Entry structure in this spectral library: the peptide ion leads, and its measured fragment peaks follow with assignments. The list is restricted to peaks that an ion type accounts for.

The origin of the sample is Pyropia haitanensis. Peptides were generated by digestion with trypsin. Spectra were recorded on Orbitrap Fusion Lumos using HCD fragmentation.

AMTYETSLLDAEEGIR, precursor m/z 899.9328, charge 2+
175.09(268) a2
175.12(282) y1
203.09(223) b2
286.12(228) b3-18
304.13(317) b3
345.23(414) y3
394.17(279) internal TYE
674.35(737) y6
789.39(895) y7
902.46(799) y8
1015.53(406) y9
1102.57(944) y10
1203.64(831) y11
1314.68(290) y12-18
1332.67(999) y12
1495.75(499) y13
Reliability: near certain